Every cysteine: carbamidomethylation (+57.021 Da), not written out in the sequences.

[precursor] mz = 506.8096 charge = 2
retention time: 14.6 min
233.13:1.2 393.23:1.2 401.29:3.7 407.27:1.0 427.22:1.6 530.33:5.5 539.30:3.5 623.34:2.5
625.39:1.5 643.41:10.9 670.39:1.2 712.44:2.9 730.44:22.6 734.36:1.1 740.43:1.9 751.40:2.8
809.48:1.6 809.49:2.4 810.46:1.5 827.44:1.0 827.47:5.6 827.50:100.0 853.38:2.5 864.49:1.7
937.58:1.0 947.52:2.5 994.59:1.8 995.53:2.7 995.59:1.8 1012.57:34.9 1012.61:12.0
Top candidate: GKPSLELLR
Probability: 99%
Calculated mass: 1011.6077 Da | Precursor mass error: -3.0 ppm | Matched intensity: 68% | Protein: Threonylcarbamoyl-AMP synthase (Amuc_0269, B2UMG3) | Location: 197-205 | Observed mass: 1011.605 Da
Peak labels:
233.13:1.2 [n/a] 393.23:1.2 [n/a] 401.29:3.7 [y3] 407.27:1.0 [n/a] 427.22:1.6 [int PSLE] 530.33:5.5 [y4] 539.30:3.5 [n/a] 623.34:2.5 [n/a]
625.39:1.5 [n/a] 643.41:10.9 [y5] 670.39:1.2 [n/a] 712.44:2.9 [y6-H2O] 730.44:22.6 [y6] 734.36:1.1 [n/a] 740.43:1.9 [n/a] 751.40:2.8 [n/a]
809.48:1.6 [n/a] 809.49:2.4 [y7-H2O] 810.46:1.5 [n/a] 827.44:1.0 [n/a] 827.47:5.6 [n/a] 827.50:100.0 [y7] 853.38:2.5 [n/a] 864.49:1.7 [n/a]
937.58:1.0 [y8-H2O] 947.52:2.5 [n/a] 994.59:1.8 [n/a] 995.53:2.7 [n/a] 995.59:1.8 [n/a] 1012.57:34.9 [n/a] 1012.61:12.0 [p]

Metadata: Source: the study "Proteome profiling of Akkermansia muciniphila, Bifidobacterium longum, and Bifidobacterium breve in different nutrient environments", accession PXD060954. The sample comes from Akkermansia muciniphila ATCC BAA-835. Experimental condition: strain: ATCC BAA-835; treatment: monoculture; medium: BHI base medium; material: cell pellet; time: 24 h. The digestion used trypsin. MS/MS acquired on timsTOF Pro.